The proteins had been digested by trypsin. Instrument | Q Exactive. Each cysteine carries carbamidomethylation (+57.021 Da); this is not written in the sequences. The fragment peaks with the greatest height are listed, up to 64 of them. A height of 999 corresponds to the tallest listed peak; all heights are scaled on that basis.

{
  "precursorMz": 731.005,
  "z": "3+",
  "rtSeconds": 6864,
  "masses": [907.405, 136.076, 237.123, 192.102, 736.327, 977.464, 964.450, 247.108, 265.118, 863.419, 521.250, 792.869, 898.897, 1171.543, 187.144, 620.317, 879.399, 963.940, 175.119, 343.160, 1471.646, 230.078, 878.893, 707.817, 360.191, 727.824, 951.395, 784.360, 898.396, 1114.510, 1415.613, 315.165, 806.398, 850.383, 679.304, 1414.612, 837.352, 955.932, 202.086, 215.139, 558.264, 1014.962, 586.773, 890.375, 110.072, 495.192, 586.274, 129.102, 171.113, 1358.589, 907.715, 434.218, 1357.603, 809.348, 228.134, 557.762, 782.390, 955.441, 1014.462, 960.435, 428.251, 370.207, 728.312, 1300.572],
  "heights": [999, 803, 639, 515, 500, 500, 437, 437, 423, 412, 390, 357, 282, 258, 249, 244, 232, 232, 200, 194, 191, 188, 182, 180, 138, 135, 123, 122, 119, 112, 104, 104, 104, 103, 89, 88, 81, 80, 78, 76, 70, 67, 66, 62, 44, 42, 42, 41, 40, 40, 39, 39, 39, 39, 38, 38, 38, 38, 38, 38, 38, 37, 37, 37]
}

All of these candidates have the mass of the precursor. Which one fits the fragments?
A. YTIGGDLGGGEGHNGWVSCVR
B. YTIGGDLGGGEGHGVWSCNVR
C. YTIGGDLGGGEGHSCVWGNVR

Option A. Matched b and y ions by option: 25 for A, 20 for B and 20 for C.

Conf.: 99%
Assignments: 110.07 [H immonium] | 136.08 [Y immonium] | 171.11 [internal-IG] | 175.12 [y1] | 187.14 [internal-TI-CO] | 215.14 [internal-TI] | 228.13 [internal-IGG] | 230.08 [internal-GGD] | 237.12 [a2] | 247.11 [b2-H2O] | 265.12 [b2] | 343.16 [internal-IGGD] | 360.19 [b3-H2O] | 434.22 [y3] | 521.25 [y4] | 557.76 [y9++] | 586.27 [y10++] | 620.32 [y5] | 679.30 [y12++] | 707.82 [y13++] | 736.33 [y14++] | 784.36 [y15-NH3++] | 792.87 [y15++] | 806.40 [y6] | 850.38 [y16++] | 863.42 [y7] | 878.89 [y17++] | 879.40 [b18++] | 898.40 [y18-H2O++] | 898.90 [y18-NH3++] | 907.41 [y18++] | 955.44 [y19-NH3++] | 960.44 [y8-NH3] | 963.94 [y19++] | 964.45 [y19++ isotope] | 977.46 [y8] | 1014.46 [y20++] | 1014.96 [y20++ isotope] | 1114.51 [y9] | 1171.54 [y10] | 1300.57 [y11] | 1357.60 [y12] | 1471.65 [y14]